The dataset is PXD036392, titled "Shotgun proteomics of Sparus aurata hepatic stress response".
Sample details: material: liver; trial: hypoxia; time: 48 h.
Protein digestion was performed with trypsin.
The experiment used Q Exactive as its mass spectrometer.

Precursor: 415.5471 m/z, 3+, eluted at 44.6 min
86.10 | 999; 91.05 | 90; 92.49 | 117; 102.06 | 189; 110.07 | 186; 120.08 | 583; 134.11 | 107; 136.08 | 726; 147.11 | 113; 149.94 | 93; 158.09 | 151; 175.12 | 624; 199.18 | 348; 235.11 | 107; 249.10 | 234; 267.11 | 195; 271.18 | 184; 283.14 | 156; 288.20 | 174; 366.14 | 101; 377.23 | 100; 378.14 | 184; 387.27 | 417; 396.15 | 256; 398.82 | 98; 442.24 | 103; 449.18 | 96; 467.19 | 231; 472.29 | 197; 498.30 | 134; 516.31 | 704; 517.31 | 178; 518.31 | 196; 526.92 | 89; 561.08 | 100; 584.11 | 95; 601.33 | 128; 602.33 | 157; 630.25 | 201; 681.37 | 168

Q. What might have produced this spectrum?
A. EHEAYVEVLR
Confidence: high, 99%

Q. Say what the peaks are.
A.
* 86.10 = Imm-L/I
* 102.06 = a1
* 110.07 = Imm-H
* 136.08 = Imm-Y
* 158.09 = y1-NH3
* 175.12 = y1
* 235.11 = internal AY
* 249.10 = b2-H2O
* 267.11 = b2
* 271.18 = y2-NH3
* 288.20 = y2
* 378.14 = b3-H2O
* 387.27 = y3
* 396.15 = b3
* 449.18 = b4-H2O
* 467.19 = b4
* 498.30 = y4-H2O
* 516.31 = y4
* 630.25 = b5

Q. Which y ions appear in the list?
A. y1, y2, y3 and y4.

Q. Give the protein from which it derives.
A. Dimethylarginine dimethylaminohydrolase 1 (DDAH1, A0A671Y2H0), residues 43 to 52.